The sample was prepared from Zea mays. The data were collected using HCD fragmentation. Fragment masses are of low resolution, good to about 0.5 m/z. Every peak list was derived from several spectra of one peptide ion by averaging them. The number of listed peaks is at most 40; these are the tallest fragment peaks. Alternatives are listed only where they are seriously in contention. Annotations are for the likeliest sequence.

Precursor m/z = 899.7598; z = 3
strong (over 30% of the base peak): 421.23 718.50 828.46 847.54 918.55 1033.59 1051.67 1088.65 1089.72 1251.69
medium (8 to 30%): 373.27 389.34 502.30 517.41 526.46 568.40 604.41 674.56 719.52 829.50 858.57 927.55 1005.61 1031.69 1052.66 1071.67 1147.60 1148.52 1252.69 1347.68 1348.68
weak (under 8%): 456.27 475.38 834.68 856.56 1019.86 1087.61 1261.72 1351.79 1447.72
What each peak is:
y(3) 389.34
y(4) 517.41
y(5) 604.41
y(6) 718.50
y(7) 847.54
y(8) 918.55
y(9) 1031.69
y(10) 1088.65
y(11) 1251.69
b(4) 421.23
b(10) 1087.61
b(12) 1347.68
b(12)++ 674.56
y(10)-NH3 1071.67
b(5)-H2O 502.30
y(6) 13C 719.52
y(11) 13C 1252.69
b(12) 13C 1348.68
Sequence: SAM(ox)DVPVSHFMEVYGIAENSQTIR
Probability correct: 99%
Chemical formula: C116H181N31O39S2; Residues the ladder does not order: S1-D4, V5-F10, M11-E12, T22-R24